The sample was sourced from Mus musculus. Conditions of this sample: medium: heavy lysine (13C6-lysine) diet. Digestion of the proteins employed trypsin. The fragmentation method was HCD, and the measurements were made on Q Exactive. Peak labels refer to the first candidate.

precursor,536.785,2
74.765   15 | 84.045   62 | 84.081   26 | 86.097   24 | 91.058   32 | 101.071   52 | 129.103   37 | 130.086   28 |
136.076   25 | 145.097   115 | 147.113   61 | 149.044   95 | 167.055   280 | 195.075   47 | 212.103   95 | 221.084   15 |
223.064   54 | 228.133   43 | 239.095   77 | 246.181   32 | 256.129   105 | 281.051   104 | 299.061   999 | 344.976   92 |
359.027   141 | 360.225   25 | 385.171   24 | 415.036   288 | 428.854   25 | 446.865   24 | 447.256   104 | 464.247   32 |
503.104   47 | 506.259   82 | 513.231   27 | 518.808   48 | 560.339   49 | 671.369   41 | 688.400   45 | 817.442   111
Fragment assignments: y1 +K (147.11); y2 +V (246.18); y3 +N (360.23); y4 +S (447.26); y5 +I (560.34); y6 +Q (688.40); y7 +E (817.44); b2 +[Delta:H(2)C(2)]-TQ (256.13); b3 +E (385.17); b4 +Q (513.23); y1-H2O (129.10); y1-NH3 (130.09); y6-NH3 (671.37); y8-H2O²⁺ (464.25); a2 (228.13); imm(E-H2O) (84.05); imm(K-NH3) (84.08); imm(L/I) (86.10); imm(Q) (101.07)
Sequences that fit:
1) [Delta:H(2)C(2)]-TQEQISNVK [fairly high]
Theoretical neutral mass: 1071.5560 Da
Cleavages seen: 7 of 8
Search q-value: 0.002
Protein: LIM zinc-binding domain-containing Nebulette (Nebl, Q9DC07)
Residues: 113-121
Order not shown by the fragments: T1-Q2